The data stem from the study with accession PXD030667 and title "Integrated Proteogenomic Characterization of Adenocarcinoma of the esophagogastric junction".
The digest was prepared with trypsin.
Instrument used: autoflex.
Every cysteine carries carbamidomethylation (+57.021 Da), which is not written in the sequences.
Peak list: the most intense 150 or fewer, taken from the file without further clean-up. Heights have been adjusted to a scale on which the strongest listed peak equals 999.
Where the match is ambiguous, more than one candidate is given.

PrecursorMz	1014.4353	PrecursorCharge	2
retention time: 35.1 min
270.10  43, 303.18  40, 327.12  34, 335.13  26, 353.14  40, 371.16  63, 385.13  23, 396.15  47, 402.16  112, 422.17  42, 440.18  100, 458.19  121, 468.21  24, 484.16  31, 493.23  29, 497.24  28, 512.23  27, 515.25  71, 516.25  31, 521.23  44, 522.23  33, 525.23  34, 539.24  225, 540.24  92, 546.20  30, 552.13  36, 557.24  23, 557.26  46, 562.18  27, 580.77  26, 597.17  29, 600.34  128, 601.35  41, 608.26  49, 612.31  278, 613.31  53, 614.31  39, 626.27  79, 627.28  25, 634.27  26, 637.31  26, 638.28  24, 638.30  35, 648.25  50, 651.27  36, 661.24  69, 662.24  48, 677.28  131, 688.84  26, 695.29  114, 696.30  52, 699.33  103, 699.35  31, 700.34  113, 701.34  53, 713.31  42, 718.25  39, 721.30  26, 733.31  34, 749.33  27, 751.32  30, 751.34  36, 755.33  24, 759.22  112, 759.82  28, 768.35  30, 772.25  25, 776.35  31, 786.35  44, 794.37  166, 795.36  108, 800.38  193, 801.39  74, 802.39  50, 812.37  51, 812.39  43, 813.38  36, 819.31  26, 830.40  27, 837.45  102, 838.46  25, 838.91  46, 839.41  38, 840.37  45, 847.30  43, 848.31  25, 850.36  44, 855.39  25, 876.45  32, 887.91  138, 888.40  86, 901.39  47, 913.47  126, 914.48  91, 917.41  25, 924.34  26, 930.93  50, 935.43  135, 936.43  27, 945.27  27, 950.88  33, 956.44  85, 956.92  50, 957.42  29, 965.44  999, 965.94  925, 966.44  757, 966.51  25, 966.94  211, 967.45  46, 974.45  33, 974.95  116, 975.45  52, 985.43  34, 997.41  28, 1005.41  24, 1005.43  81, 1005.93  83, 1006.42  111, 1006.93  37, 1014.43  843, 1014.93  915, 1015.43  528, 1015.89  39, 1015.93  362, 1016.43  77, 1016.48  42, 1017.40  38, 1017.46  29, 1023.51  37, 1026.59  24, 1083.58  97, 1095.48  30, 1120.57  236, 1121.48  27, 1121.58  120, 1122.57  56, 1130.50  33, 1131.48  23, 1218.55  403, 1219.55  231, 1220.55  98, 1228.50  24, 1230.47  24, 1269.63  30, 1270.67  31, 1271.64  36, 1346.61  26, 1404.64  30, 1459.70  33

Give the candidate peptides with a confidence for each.
KMGS[Phospho]CDGEGLLTSPDQPR 99%

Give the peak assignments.
484.16 = b4 | 497.24 = y4-H2O | 515.25 = y4 | 516.25 = y4 isotope | 546.20 = b5-H3PO4 | 612.31 = y5 | 613.31 = y5 isotope | 614.31 = y5 2nd isotope | 661.24 = b6-H3PO4 | 662.24 = b6-H3PO4 isotope | 699.33 = y6 | 718.25 = b7-H3PO4 | 759.22 = b6 | 800.38 = y7 | 801.39 = y7 isotope | 847.30 = b8-H3PO4 | 901.39 = y17-H3PO4 2+ | 913.47 = y8 | 914.48 = y8 isotope | 945.27 = b8 | 965.44 = precursor-H3PO4 2+ | 965.94 = precursor-H3PO4 2+ isotope | 966.44 = precursor-H3PO4 2+ 2nd isotope | 966.94 = precursor-H3PO4 2+ 3rd isotope | 1005.43 = precursor-H2O 2+ | 1005.93 = precursor-H2O 2+ isotope | 1006.42 = precursor-H2O 2+ 2nd isotope | 1006.93 = precursor-H2O 2+ 3rd isotope | 1014.43 = precursor 2+ | 1014.93 = precursor 2+ isotope | 1015.43 = precursor 2+ 2nd isotope | 1015.93 = precursor 2+ 3rd isotope | 1017.40 = b10-H3PO4 | 1083.58 = y10 | 1130.50 = b11-H3PO4 | 1269.63 = y12

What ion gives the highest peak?
The identity of the m/z 965.44 peak is precursor-H3PO4 2+: the whole peptide after loss of phosphoric acid.

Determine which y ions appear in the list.
y4, y5, y6, y7, y8, y10 and y12.